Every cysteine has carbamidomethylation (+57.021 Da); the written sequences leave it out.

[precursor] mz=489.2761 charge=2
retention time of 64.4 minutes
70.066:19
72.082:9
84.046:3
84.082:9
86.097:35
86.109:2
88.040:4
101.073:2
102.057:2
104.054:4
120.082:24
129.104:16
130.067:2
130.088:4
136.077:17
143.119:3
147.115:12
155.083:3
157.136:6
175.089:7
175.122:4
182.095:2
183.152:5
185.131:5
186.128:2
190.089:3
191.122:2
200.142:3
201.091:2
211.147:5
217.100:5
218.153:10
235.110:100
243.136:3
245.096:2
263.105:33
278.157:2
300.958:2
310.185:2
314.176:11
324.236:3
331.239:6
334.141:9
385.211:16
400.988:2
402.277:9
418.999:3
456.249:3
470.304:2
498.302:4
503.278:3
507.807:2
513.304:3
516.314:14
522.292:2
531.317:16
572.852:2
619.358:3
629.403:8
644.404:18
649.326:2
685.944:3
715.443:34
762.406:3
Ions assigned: 147.115 (y1 +K); 218.153 (y2 +A); 331.239 (y3 +L); 402.277 (y4 +A); 531.317 (y5 +E); 644.404 (y6 +L); 715.443 (y7 +A); 263.105 (b2 +DF); 334.141 (b3 +A); 129.104 (y1-H2O); 130.088 (y1-NH3); 200.142 (y2-H2O); 513.304 (y5-H2O); 245.096 (b2-H2O); 88.040 (a1); 235.110 (a2); 157.136 (int(AL-CO)); 185.131 (int(AL)); 201.091 (int(EA)); 243.136 (int(LE)); 314.176 (int(ALE)); 385.211 (int(ALEA)); 84.046 (immonium E-H2O); 84.082 (immonium K-NH3); 86.097 (immonium L/I); 102.057 (immonium E); 120.082 (immonium F)
Candidate: DFALEALAK (0.50); or DFAIEALAK (0.50)
These differ only by I and L, which have the same mass.
Precursor neutral mass: 976.538 Da

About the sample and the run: The sample comes from Homo sapiens. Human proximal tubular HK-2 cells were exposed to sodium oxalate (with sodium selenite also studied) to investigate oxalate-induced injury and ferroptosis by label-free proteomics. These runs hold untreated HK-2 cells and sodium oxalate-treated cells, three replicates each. Recorded for this sample: strain: HK-2; material: cells. Digest: trypsin. For these measurements the instrument was Q Exactive and fragmentation was done by HCD.